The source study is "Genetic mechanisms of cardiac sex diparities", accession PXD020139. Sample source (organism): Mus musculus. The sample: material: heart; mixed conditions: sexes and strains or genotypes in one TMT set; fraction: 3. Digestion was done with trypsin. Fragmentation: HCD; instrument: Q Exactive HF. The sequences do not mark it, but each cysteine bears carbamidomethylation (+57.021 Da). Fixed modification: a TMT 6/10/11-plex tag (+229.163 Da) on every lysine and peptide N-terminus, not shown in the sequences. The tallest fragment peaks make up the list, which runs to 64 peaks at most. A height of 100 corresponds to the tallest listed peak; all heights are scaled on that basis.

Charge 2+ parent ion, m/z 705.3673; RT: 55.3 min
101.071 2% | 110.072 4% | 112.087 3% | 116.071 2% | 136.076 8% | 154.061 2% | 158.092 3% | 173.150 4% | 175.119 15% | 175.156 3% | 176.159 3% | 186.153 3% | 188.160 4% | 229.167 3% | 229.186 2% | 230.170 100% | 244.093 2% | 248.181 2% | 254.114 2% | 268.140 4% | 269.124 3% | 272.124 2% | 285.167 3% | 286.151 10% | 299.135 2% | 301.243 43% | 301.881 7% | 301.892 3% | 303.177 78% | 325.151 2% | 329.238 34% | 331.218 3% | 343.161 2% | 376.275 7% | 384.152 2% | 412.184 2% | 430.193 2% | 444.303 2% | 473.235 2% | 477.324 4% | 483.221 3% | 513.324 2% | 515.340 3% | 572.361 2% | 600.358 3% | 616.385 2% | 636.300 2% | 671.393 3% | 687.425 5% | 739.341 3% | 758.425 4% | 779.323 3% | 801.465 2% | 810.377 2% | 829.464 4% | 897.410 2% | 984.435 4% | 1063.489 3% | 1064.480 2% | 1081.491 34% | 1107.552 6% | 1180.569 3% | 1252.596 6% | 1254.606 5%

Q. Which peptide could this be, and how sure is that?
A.
#1 VPSSASAYDQR (confidence 99%)

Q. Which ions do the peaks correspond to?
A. y1 175.119, y2 303.177, y6 739.341, y7 810.377, y8 897.410, y9 984.435, y10 1081.491, b1 329.238, b3 513.324, b4 600.358, b5 671.393, b6 758.425, b7 829.464, b9 1107.552, y1-17 158.092, y2-18 285.167, y2-17 286.151, y10-18 1063.489, a1 301.243, a4 572.361, a7 801.465, DQ internal 244.093, PSS-18 internal 254.114, PSS internal 272.124, PSSA internal 343.161, PSSAS internal 430.193, Q immonium 101.071, R-17 immonium 112.087, Y immonium 136.076, tag ion 230.170